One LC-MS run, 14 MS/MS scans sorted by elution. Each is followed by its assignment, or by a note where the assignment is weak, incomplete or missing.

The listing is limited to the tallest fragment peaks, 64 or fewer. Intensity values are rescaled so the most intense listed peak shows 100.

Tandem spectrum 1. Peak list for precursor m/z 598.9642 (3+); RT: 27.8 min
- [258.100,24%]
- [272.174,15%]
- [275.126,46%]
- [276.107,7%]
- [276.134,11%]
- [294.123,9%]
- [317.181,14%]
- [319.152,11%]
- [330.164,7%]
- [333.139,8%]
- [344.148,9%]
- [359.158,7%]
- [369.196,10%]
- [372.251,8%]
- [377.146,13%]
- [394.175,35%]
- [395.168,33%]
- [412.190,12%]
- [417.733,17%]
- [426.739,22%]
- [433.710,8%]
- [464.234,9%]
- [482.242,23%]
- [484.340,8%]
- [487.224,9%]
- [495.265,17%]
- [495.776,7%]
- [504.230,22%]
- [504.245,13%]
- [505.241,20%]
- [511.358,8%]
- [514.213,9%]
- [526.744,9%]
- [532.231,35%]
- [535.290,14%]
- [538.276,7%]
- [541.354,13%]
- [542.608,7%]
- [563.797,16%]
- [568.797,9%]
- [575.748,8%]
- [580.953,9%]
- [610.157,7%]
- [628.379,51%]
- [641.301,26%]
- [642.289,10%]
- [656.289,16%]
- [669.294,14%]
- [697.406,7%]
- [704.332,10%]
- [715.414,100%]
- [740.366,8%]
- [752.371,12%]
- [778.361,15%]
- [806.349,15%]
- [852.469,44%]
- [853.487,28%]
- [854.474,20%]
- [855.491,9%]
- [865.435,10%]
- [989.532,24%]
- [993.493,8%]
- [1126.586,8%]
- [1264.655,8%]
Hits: no confident match

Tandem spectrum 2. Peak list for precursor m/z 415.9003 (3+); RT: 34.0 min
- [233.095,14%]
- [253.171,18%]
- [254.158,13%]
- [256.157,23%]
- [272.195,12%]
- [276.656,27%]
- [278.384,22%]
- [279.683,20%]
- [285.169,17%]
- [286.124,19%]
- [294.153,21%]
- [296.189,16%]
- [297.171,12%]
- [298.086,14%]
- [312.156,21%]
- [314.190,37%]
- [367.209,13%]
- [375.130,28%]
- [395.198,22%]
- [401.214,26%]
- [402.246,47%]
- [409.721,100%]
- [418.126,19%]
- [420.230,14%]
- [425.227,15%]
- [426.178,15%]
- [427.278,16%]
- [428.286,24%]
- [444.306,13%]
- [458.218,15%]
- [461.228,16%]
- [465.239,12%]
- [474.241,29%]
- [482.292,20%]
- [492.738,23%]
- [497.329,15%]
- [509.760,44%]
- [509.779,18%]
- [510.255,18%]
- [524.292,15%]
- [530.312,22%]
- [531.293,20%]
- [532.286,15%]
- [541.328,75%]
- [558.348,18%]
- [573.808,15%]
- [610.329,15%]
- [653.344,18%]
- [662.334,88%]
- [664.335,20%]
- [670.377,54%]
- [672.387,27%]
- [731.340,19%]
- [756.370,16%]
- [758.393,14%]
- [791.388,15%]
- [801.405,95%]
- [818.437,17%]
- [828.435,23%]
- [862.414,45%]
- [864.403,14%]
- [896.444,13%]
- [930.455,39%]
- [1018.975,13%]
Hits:
  VKAEMENLRR, probability 0.90
Fragment assignments: y6++ = 409.721 | y3-NH3 = 427.278 | y3 = 444.306 | y7-H2O++ = 465.239 | y7++ = 474.241 | y8++ = 509.760 | y4-NH3 = 541.328 | y4 = 558.348 | y9++ = 573.808 | y6-NH3 = 801.405 | y6 = 818.437 | y7-NH3 = 930.455

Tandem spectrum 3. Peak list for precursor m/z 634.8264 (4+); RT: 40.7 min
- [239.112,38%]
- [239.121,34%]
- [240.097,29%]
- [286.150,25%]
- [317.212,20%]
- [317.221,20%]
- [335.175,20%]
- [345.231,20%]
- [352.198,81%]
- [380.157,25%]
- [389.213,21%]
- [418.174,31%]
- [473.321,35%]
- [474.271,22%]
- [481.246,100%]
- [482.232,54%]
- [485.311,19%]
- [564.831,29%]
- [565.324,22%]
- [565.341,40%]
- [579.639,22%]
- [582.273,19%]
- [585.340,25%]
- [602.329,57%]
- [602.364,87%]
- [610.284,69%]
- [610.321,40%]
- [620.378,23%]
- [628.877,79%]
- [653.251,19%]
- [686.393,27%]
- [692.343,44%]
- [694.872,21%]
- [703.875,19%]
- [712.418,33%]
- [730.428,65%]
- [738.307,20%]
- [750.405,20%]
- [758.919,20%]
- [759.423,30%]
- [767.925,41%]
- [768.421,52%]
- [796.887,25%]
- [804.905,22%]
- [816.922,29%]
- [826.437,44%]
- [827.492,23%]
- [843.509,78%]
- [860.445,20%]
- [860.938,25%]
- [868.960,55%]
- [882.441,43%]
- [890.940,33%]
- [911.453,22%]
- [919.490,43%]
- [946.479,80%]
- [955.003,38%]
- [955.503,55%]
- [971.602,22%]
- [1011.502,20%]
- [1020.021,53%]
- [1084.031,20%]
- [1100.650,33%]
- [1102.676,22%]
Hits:
  QQIEEATSDYDREKLQERVAK, probability 0.99
Fragment assignments: b2-H2O = 239.112 | b2-NH3 = 240.097 | int(RE) = 286.150 | y3 = 317.221 | b3-H2O = 352.198 | y4 = 473.321 | b4-H2O = 481.246 | b4-NH3 = 482.232 | y14+++ = 579.639 | y5-NH3 = 585.340 | y5 = 602.364 | b5-H2O = 610.284 | y10++ = 628.877 | y11++ = 686.393 | y6-H2O = 712.418 | y6 = 730.428 | y12-H2O++ = 758.919 | y12-NH3++ = 759.423 | y12++ = 767.925 | y12++ isotope = 768.421 | y13-NH3++ = 816.922 | y7 = 843.509 | y14-NH3++ = 860.445 | y14++ = 868.960 | y15++ = 919.490 | y16-NH3++ = 946.479 | y16++ = 955.003 | y16++ isotope = 955.503 | y8 = 971.602 | y18++ = 1084.031 | y9 = 1100.650

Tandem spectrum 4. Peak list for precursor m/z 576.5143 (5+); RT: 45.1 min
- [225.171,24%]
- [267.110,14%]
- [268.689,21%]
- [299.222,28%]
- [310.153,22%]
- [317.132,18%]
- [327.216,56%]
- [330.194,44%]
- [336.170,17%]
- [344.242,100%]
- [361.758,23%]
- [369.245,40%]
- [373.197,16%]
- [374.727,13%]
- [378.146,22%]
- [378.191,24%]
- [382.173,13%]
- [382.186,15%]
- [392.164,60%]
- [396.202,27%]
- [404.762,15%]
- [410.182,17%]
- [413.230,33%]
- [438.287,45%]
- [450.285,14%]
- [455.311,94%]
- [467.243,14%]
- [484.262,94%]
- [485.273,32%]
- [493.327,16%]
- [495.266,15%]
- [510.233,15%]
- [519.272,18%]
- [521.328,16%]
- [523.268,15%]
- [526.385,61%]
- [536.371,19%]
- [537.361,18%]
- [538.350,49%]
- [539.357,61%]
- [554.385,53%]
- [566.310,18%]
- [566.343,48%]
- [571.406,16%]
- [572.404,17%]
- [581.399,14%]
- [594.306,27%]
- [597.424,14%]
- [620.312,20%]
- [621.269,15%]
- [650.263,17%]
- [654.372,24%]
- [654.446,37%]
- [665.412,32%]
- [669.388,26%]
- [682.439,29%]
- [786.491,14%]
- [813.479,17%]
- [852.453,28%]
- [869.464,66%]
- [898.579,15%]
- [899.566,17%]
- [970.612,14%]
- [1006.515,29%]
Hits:
  RLGKVQMLAQAAEEHPLHGGTGIAHTR, probability 0.90
Fragment assignments: b5-H2O++ = 268.689 | a3 = 299.222 | int(AHT) = 310.153 | b3 = 327.216 | y3-NH3 = 396.202 | y3 = 413.230 | b4-NH3 = 438.287 | b4 = 455.311 | y4-NH3 = 467.243 | y4 = 484.262 | a5 = 526.385 | b5-H2O = 536.371 | b5 = 554.385 | y6 = 654.372 | a6 = 654.446 | b6-NH3 = 665.412 | b6 = 682.439 | b7 = 813.479 | y9 = 869.464 | y10 = 1006.515

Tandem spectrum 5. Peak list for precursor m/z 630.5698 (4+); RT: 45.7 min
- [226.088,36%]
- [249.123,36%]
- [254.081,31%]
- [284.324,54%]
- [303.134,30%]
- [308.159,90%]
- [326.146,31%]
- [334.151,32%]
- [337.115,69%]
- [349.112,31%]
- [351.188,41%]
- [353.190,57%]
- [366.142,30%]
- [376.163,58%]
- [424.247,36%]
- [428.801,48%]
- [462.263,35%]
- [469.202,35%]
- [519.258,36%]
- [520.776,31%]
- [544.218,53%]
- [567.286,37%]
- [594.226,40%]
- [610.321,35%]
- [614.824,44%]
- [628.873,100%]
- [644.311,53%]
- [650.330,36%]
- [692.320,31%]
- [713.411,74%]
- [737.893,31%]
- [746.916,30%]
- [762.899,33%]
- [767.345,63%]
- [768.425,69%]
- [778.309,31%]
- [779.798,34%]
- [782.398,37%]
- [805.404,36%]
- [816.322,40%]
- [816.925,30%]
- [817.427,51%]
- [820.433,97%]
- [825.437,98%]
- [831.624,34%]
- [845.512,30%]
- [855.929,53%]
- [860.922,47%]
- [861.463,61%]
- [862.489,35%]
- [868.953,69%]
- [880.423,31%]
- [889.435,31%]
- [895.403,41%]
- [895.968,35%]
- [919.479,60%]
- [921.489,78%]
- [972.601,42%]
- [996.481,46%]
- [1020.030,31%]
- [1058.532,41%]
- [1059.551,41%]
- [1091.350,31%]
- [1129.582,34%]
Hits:
  (pyro)-QQIEEATSDYDREKLQERVAK, probability 0.90
Fragment assignments: y10++ = 628.873 | y13-NH3++ = 816.925 | y13-NH3++ isotope = 817.427 | y13++ = 825.437 | y14++ = 868.953 | y15++ = 919.479

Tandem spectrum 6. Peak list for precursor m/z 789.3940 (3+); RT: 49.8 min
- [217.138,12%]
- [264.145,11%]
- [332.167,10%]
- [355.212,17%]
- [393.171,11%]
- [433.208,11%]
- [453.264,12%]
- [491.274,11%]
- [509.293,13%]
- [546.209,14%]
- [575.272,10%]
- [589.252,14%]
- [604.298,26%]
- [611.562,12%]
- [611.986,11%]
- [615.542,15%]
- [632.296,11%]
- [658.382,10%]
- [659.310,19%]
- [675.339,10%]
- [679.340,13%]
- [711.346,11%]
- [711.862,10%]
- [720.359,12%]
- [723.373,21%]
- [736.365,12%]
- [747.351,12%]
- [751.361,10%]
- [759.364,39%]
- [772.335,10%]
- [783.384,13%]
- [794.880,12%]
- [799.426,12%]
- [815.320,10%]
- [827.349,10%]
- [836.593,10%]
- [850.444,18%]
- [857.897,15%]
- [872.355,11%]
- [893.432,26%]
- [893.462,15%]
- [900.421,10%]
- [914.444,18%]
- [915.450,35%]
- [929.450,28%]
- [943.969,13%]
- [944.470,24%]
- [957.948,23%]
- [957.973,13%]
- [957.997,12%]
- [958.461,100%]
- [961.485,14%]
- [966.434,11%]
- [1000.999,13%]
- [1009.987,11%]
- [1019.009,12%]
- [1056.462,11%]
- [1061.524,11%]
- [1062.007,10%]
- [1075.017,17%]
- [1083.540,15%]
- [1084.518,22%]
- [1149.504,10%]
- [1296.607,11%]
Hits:
  SIMIEIREGRGC(cam)DGPWGPHAK, probability 0.90
Fragment assignments: b3 = 332.167 | y3 = 355.212 | y5 = 509.293 | b13++ = 759.364 | parent-H2O+++ = 783.384 | b16++ = 929.450 | b17++ = 957.948 | y17++ = 961.485 | b19++ = 1075.017 | y19++ = 1083.540

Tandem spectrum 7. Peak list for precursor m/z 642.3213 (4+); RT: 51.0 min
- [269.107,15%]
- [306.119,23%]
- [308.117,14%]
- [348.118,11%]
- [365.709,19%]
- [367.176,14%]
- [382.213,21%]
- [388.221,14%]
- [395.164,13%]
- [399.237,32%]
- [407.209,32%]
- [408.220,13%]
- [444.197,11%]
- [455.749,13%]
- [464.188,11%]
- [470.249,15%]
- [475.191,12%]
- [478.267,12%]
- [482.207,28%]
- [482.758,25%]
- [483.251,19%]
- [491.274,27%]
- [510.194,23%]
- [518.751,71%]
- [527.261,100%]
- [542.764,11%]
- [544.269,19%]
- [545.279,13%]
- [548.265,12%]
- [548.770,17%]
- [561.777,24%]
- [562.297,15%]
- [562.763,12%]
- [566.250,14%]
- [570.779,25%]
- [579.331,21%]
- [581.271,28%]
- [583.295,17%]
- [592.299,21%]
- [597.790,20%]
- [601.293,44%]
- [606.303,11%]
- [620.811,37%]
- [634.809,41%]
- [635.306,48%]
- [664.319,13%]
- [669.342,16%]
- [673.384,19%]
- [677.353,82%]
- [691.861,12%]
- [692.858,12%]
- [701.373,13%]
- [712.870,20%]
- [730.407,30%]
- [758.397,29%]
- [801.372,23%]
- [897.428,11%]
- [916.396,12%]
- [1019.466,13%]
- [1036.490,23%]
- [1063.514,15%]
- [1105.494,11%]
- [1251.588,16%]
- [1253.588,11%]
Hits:
  RLEYRGYDSAGLAVVDAEGHMTR, probability 0.99
Fragment assignments: int(HM) = 269.107 | b3-NH3 = 382.213 | b6++ = 388.221 | b3 = 399.237 | y3 = 407.209 | b8-NH3++ = 518.751 | b8++ = 527.261 | y20++++ = 542.764 | y4 = 544.269 | b4-NH3 = 545.279 | y10-H2O++ = 548.770 | b9-H2O++ = 561.777 | b4 = 562.297 | b9++ = 570.779 | b10-NH3++ = 597.790 | y5 = 601.293 | b10++ = 606.303 | b11++ = 634.809 | b11++ isotope = 635.306 | y13-H2O++ = 669.342 | b5-NH3 = 701.373 | b6-NH3 = 758.397 | y7 = 801.372 | y8 = 916.396 | b8-NH3 = 1036.490 | b11-NH3 = 1251.588

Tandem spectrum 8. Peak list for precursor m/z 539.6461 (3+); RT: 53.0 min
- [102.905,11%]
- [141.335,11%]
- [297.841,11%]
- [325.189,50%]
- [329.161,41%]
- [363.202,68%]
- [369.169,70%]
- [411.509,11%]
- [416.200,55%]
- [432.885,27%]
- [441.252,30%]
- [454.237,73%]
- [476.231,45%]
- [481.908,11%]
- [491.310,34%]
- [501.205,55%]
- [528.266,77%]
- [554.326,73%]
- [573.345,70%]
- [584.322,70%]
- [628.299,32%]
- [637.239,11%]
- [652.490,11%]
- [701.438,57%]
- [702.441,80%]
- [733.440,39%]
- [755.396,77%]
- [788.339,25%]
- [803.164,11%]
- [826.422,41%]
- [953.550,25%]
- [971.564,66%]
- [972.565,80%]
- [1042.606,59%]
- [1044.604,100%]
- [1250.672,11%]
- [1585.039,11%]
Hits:
  AFSGIVAGNVKEVGIR, probability 0.85
Fragment assignments: y5 = 573.345 | y6 = 701.438 | y9-H2O = 953.550 | y9 = 971.564 | y9 isotope = 972.565 | y10 = 1042.606 | b11 = 1044.604

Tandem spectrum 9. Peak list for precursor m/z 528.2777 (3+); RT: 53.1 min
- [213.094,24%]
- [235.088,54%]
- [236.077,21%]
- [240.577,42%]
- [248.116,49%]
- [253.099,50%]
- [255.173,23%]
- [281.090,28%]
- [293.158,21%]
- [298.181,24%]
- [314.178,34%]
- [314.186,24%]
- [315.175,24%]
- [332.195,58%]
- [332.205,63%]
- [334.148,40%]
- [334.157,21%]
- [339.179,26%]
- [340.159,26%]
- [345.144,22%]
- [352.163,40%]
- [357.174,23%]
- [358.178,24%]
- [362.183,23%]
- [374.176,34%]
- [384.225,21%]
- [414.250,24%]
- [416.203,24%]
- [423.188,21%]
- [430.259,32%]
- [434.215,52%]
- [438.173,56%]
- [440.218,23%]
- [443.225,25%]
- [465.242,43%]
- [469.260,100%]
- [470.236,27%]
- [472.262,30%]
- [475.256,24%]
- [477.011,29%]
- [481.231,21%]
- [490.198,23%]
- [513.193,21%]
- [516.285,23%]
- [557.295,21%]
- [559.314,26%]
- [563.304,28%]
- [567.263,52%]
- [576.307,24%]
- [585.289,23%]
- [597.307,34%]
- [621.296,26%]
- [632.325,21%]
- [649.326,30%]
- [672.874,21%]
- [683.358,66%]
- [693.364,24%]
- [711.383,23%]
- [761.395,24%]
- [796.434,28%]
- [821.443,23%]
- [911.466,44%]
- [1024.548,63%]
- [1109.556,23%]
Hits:
  ASLGETIDIVDHQGK, probability 0.98
Fragment assignments: y3-H2O = 314.186 | y3 = 332.195 | int(VDH) = 352.163 | int(DHQG) = 438.173 | b5-H2O = 440.218 | y4 = 469.260 | y10++ = 563.304 | y5-NH3 = 567.263 | y6 = 683.358 | y7 = 796.434 | y8 = 911.466 | y9 = 1024.548

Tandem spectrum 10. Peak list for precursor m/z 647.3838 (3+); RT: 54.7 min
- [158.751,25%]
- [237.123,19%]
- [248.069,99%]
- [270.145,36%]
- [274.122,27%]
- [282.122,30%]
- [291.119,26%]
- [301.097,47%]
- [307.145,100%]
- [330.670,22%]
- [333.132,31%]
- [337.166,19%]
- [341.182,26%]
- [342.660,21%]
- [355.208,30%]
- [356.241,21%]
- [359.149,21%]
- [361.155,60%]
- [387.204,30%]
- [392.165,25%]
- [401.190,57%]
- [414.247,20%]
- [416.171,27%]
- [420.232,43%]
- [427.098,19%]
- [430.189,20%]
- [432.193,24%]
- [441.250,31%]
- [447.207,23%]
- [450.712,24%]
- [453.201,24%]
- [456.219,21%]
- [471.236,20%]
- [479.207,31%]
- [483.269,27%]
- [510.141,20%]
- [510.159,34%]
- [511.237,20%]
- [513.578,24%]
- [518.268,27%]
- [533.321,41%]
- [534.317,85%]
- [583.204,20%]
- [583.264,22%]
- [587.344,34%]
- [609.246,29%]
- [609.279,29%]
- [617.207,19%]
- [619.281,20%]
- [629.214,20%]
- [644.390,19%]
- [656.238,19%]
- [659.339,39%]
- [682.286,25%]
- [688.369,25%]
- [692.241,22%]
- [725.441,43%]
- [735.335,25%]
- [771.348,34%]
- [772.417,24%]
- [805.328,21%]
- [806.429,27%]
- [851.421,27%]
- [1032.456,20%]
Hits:
  MRKQDIIFAILKQHAK, probability 0.90
Fragment assignments: y3 = 355.208 | y4 = 483.269 | b5 = 659.339 | b6 = 772.417

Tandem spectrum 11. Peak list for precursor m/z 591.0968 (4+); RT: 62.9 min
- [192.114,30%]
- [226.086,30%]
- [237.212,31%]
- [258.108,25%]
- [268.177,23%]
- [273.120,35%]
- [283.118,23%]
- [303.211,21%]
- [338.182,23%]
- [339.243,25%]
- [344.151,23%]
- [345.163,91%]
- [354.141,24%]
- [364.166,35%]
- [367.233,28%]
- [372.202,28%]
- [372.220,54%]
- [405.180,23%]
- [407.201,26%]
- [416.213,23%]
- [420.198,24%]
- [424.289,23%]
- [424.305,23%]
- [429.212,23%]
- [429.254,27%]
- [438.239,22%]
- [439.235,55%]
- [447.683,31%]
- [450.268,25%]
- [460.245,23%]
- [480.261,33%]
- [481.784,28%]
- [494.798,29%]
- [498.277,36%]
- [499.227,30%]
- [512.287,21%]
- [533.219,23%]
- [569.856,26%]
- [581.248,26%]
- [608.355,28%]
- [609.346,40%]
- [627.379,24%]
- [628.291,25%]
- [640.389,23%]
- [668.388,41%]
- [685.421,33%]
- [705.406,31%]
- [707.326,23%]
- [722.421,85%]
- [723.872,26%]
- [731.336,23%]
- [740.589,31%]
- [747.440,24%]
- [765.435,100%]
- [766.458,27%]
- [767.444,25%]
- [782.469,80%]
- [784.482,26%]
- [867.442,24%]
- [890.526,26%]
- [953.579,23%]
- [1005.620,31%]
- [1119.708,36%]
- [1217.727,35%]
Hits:
  NMVAAGSGITLLPALAVPPERKR, probability 0.60
Fragment assignments: y2 = 303.211 | b3 = 345.163 | y5-NH3 = 668.388 | y5 = 685.421 | y6-NH3 = 765.435 | y6 = 782.469

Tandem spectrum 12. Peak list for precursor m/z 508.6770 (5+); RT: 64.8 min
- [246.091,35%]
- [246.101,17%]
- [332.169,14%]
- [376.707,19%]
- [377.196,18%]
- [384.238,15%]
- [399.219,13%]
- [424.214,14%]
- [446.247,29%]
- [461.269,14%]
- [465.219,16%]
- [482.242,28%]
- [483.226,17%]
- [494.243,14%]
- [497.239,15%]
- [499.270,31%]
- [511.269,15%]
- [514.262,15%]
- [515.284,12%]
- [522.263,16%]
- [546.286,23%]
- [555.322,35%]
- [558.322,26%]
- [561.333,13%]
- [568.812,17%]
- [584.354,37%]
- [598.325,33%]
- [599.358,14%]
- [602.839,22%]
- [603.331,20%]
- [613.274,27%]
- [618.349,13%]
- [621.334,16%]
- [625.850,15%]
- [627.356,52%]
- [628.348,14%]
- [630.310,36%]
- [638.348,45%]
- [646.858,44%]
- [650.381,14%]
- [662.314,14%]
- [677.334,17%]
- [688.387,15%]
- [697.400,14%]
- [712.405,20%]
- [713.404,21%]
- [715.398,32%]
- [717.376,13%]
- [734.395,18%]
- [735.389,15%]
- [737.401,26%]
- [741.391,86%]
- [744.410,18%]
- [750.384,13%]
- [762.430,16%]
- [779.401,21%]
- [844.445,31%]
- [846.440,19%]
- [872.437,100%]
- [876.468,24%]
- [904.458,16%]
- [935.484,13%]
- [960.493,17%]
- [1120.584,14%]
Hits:
  MNIRDLEYLVALAEHRHFRR, probability 0.90
Fragment assignments: b2 = 246.091 | int(NIR) = 384.238 | y6-NH3++ = 446.247 | y3-NH3 = 461.269 | int(NIRD) = 499.270 | b4 = 515.284 | y8-NH3++ = 546.286 | y4-NH3 = 598.325 | y9-NH3++ = 602.839 | b5-NH3 = 613.274 | b5 = 630.310 | y10-NH3++ = 638.348 | y10++ = 646.858 | y12-NH3++ = 744.410 | a7 = 844.445 | b7 = 872.437 | b15-NH3++ = 876.468

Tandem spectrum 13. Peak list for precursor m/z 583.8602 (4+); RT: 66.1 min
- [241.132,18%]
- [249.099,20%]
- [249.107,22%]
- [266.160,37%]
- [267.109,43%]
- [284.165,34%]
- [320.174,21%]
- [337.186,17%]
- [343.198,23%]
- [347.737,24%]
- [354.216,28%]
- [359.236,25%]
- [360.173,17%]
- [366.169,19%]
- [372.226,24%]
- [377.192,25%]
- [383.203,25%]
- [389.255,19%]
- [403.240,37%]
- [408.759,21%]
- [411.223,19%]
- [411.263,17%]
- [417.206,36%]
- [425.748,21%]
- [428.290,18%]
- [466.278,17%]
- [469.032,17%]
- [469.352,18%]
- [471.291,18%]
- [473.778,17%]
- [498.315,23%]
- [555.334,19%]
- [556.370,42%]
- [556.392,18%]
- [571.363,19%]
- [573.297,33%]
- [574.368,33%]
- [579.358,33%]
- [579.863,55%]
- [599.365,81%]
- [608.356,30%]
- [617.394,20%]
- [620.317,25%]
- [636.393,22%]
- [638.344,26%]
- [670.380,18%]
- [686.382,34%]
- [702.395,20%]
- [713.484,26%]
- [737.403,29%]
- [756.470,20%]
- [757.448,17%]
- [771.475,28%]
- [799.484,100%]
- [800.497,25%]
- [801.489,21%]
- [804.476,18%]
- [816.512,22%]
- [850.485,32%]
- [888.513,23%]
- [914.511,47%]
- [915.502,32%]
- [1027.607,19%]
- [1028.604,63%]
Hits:
  LVEHKKDVIILLDSITRLAR, probability 0.90
Fragment assignments: b7+++ = 284.165 | int(KDV) = 343.198 | y3 = 359.236 | int(KKD) = 372.226 | y7++ = 408.759 | b7++ = 425.748 | y8++ = 466.278 | y4-NH3 = 498.315 | y10++ = 579.358 | b10-NH3++ = 579.863 | y5-NH3 = 599.365 | b11-NH3++ = 636.393 | y14++ = 799.484 | y7 = 816.512 | b7 = 850.485 | y8-NH3 = 914.511 | y9-NH3 = 1027.607

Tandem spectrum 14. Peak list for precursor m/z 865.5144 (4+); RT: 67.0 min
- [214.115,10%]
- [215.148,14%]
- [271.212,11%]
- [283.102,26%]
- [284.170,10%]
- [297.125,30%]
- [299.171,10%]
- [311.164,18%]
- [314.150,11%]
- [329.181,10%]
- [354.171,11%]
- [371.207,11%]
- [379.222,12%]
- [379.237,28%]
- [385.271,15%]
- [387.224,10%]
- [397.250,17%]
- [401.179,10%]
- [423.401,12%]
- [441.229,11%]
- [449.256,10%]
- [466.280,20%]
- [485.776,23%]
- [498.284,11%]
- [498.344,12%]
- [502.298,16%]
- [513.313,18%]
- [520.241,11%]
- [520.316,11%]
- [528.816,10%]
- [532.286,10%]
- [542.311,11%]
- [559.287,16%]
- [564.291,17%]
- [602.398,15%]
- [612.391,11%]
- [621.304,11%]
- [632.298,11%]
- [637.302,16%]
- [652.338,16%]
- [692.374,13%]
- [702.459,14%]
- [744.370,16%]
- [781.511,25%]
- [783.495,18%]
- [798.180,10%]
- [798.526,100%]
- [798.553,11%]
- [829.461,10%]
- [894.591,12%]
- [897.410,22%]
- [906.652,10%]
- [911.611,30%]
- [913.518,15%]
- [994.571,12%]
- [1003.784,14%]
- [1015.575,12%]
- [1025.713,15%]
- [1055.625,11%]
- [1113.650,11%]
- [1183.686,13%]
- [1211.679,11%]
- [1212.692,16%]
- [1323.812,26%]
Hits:
  LLGQTSVDRLLQLSQGQAVKGNQLLPVSLVKR, probability 0.60
Fragment assignments: int(LGQ) = 299.171 | int(QGQ) = 314.150 | int(VDR) = 371.207 | int(LPVS) = 397.250 | int(SQGQ) = 401.179 | b9++ = 485.776 | y4-NH3 = 498.344 | b5 = 513.313 | b10++ = 542.311 | y5 = 602.398 | y7-NH3 = 781.511 | y7 = 798.526 | y8-NH3 = 894.591 | y8 = 911.611 | y12 = 1323.812

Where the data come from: The digest was prepared with trypsin.